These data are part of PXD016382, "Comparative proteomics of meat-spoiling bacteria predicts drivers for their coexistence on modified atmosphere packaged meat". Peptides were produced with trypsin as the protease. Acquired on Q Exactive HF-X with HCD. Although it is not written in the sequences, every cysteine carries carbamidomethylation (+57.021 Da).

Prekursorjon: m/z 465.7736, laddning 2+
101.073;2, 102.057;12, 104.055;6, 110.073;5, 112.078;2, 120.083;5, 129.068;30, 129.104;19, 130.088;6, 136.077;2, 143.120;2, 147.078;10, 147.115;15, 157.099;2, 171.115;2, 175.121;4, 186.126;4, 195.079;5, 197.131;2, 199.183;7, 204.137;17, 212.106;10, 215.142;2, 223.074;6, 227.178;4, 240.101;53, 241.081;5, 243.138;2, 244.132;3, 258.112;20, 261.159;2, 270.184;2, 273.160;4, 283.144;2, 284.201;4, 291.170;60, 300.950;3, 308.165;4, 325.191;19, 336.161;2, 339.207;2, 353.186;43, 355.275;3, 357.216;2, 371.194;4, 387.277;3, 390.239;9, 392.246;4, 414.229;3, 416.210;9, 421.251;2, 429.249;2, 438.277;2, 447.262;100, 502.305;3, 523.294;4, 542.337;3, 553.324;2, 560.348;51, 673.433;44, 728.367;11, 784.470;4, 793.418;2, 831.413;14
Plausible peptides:
* EQLLGVSGK, very high
PTMs: none; Formula: C40H71N11O14; Theoretical neutral mass: 929.5182 Da; Precursor mass error: +15.5 ppm; Bonds covered: 7 of 8; Source protein: Putative competence-damage inducible protein (cinA, A0A7Z8G3Z2); Species: Carnobacterium divergens; Order not shown by the fragments: E1-Q2
Ion assignments:
447.262 y5
291.170 y3
240.101 b2-H2O
560.348 y6
673.433 y7
353.186 b3-H2O
258.112 b2
129.104 y1-H2O
204.137 y2
147.115 y1
102.057 a1
390.239 y4
199.183 LL-CO internal
130.088 y1-NH3
392.246 y8-H2O^2
273.160 y3-H2O
227.178 LL internal
186.126 y2-H2O
284.201 LLG internal
371.194 b3
523.294 b5-H2O
784.470 y8-NH3
244.132 GVS internal
542.337 y6-H2O
429.249 y5-H2O
101.073 immonium Q
270.184 LGV internal
157.099 GV internal
357.216 LGVS internal
143.120 LG-CO internal
171.115 LG internal